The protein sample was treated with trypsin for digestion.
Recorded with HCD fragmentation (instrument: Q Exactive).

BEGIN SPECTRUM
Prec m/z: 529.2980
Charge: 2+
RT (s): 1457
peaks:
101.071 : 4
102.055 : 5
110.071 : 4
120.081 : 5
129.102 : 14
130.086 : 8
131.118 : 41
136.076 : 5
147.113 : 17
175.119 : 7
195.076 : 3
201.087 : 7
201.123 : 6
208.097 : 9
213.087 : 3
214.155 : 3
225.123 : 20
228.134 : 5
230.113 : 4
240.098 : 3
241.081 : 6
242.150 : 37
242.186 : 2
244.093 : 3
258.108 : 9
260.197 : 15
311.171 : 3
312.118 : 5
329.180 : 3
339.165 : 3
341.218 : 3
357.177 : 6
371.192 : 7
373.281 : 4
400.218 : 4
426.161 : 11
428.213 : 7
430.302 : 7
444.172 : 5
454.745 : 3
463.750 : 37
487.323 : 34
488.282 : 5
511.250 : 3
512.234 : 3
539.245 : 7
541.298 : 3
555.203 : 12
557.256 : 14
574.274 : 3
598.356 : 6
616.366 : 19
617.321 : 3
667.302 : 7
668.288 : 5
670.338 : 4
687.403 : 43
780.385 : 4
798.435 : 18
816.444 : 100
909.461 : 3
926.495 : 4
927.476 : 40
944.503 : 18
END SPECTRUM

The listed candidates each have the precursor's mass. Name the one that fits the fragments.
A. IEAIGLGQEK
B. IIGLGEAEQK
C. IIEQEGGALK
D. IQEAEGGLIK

D
Matches among the b and y ions: 2 for A, 2 for B, 4 for C and 11 for D.

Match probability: 99%
Interpreted peaks:
101.071: imm(Q)
102.055: imm(E)
129.102: y1-H2O
130.086: y1-NH3
147.113: y1
201.087: int. EA
214.155: a2
225.123: b2-NH3
228.134: int. GGL
230.113: int. QE-CO
240.098: int. QE-H2O
242.150: b2
242.186: y2-H2O
244.093: int. EGG
258.108: int. QE
260.197: y2
341.218: int. GGLI
357.177: int. EGGL
371.192: b3
373.281: y3
430.302: y4
463.750: y9-H2O++
487.323: y5
598.356: y6-H2O
616.366: y6
667.302: b7-H2O
668.288: b7-NH3
687.403: y7
780.385: b8-H2O
798.435: y8-H2O
816.444: y8
926.495: y9-H2O
927.476: y9-NH3
944.503: y9